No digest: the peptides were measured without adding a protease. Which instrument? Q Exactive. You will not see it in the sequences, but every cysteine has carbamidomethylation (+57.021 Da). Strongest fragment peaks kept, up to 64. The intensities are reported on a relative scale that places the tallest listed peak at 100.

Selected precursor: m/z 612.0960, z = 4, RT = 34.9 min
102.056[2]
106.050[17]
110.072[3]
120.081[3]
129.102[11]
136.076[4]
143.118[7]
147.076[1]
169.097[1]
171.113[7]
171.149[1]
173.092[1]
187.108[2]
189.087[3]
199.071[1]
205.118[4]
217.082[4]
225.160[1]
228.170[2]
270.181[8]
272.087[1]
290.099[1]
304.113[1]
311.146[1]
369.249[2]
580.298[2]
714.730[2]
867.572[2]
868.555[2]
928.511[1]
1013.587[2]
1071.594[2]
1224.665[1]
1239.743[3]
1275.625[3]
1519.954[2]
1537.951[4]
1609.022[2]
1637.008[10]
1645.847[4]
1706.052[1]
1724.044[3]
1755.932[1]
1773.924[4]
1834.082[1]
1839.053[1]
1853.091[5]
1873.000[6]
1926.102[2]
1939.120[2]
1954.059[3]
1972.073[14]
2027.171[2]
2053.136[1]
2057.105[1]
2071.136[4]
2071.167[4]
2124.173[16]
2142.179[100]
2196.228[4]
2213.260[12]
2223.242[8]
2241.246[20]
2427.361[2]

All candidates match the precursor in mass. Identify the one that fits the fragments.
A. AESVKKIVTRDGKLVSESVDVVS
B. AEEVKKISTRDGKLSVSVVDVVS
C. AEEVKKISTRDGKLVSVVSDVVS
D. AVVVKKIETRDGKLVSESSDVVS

Choice D (AVVVKKIETRDGKLVSESSDVVS).

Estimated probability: 0.99
Annotated peaks: 102.06 imm E, 106.05 y1, 143.12 a2, 171.11 b2, 187.11 y2-H2O, 189.09 int(SE-CO), 199.07 int(SE-H2O), 205.12 y2, 217.08 int(SE), 228.17 int(VK), 270.18 b3, 272.09 int(SSD-H2O), 290.10 int(SSD), 304.11 int(SES), 369.25 b4, 714.73 b20³⁺, 867.57 b8, 1071.59 b20²⁺, 1239.74 b11, 1519.95 b14-H2O, 1537.95 b14, 1609.02 a15, 1637.01 b15, 1706.05 b16-H2O, 1724.04 b16, 1853.09 b17, 2027.17 b19, 2124.17 b20-H2O, 2142.18 b20, 2213.26 a21, 2223.24 b21-H2O, 2241.25 b21